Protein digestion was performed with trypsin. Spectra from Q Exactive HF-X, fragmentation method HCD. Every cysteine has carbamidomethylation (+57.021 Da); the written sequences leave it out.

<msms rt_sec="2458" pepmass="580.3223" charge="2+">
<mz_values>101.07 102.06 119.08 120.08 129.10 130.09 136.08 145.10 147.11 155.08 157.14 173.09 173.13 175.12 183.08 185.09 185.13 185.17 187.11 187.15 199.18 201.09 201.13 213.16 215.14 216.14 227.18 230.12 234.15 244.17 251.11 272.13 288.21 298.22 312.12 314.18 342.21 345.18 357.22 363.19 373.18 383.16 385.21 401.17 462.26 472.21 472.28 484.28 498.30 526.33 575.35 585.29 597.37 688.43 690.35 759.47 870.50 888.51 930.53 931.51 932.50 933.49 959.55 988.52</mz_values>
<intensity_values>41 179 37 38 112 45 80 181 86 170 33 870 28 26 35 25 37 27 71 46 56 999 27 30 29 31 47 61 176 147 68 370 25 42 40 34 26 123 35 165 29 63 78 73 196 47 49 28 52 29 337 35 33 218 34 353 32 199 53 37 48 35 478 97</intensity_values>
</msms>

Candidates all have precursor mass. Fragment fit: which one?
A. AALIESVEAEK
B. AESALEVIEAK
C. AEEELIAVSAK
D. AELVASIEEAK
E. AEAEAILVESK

AEAEAILVESK, listed as E. How many b and y ions match? 2 for A, 3 for B, 3 for C, 4 for D and 14 for E.

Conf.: 0.99
Peak annotations: y1 (147.11), y2 (234.15), y3 (363.19), y4 (462.26), y5 (575.35), y6 (688.43), y7 (759.47), y8 (888.51), y9 (959.55), b2 (201.09), b3 (272.13), b4 (401.17), b5 (472.21), b6 (585.29), y1-H2O (129.10), y1-NH3 (130.09), y2-H2O (216.14), y3-H2O (345.18), y8-H2O (870.50), b2-H2O (183.08), b4-H2O (383.16), a2 (173.09), a4 (373.18), internal-AI-CO (157.14), internal-AI (185.13), internal-LV-CO (185.17), internal-IL-CO (199.18), internal-LV (213.16), internal-IL (227.18), internal-AIL (298.22), internal-EAI (314.18), internal-LVE (342.21), internal-AEAI (385.21), immonium E (102.06)